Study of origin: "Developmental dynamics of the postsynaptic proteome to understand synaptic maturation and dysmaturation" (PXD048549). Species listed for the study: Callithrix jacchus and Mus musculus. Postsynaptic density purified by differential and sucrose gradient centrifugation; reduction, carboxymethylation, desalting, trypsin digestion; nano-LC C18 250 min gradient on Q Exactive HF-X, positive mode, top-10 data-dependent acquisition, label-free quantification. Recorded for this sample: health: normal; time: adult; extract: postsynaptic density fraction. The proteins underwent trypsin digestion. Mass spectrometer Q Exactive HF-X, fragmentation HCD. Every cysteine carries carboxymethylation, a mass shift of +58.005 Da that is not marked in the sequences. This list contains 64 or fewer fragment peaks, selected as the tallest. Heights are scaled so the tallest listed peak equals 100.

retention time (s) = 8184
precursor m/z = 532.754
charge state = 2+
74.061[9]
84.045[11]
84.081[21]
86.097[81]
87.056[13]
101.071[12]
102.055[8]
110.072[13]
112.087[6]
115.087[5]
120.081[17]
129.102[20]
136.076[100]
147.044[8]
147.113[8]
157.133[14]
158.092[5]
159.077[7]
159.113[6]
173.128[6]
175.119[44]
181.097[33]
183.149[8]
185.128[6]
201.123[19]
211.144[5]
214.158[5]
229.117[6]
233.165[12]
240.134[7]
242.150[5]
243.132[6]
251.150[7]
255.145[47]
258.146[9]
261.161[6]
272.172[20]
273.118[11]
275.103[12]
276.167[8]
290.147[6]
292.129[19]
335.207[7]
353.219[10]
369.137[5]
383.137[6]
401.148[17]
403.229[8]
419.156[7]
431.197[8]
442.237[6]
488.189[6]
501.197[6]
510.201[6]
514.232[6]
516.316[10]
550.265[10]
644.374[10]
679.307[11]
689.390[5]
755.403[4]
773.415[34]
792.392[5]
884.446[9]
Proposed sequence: TGNLETCLR (99%)
Formula: C42H73N13O17S | Cleavages seen: 5 of 8 | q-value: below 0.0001 | Observed mass: 1063.493 Da
Identified fragments:
74.061,a1
84.045,immonium E-H2O
86.097,immonium L/I
87.056,immonium N
102.055,immonium E
112.087,immonium R-NH3
158.092,y1-NH3
159.077,b2
175.119,y1
273.118,b3
550.265,y4
679.307,y5
792.392,y6
Probably co-isolated: YQEQLLDR, charge 2, m/z 532.77; its peaks: y2 290.147, b2 292.129, y3 403.229, y4 516.316, y5 644.374, y6 773.415